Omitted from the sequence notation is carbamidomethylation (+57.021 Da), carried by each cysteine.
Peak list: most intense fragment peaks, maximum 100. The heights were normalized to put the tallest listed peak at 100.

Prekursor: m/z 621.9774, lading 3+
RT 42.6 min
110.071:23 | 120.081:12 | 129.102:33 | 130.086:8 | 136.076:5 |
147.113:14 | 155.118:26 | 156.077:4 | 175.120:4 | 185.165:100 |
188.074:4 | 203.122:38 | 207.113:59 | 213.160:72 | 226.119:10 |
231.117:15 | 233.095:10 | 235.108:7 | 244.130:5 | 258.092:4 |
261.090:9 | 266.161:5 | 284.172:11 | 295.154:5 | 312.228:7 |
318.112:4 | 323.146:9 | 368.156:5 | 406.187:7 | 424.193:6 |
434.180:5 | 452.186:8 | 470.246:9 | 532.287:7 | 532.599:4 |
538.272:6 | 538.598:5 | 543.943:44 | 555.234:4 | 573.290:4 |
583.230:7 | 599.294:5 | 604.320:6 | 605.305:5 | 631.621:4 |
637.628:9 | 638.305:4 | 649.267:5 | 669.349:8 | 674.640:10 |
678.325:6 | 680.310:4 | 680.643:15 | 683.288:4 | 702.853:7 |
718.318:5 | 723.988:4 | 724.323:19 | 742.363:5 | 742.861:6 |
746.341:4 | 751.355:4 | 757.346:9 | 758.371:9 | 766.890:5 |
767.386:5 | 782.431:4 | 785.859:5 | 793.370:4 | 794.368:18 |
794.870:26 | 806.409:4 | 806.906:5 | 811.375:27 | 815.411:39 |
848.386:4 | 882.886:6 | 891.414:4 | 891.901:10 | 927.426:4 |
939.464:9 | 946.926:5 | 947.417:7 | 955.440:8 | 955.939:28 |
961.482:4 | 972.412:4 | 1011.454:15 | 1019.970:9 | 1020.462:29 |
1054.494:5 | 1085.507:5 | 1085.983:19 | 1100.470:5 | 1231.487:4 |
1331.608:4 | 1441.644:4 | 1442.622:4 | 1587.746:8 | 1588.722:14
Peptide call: SFPQENEHLLHWAQK, confident
Formula: C85H122N24O24; Precursor error: +2.1 ppm; Explained intensity: 26%; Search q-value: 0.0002; Measured neutral mass: 1862.910 Da
Matched peaks: 207.11 = a2 | 543.94 = y13(3+) | 815.41 = y13(2+) | 129.10 = y1-H2O | 110.07 = imm(H) | 147.11 = y1 | 120.08 = imm(F) | 758.37 = y12-NH3(2+) | 130.09 = y1-NH3 | 669.35 = y5 | 235.11 = b2 | 532.29 = y4 | 702.85 = y11(2+) | 767.39 = y12(2+) iso1 | 766.89 = y12(2+) | 806.91 = y13-NH3(2+) | 782.43 = y6 | 806.41 = y13-H2O(2+)
Looks chimeric with: VLVMEGAGHPCYLDKPDEWHK, 4+, precursor 621.05. Ions: 213.16 = b2 | 284.17 = y2 | 312.23 = b3 | 599.29 = y4 | 811.38 = y6 | 939.46 = y7 | 1054.49 = y8

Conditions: The sample was obtained from Mus musculus. Sample conditions: material: primary myoblasts; genotype: floxed control (Tnf flox); time: 2 days differentiation; extract: cytoplasmic protein fraction. Proteins were proteolysed with trypsin. These are HCD spectra acquired on Orbitrap Exploris 480.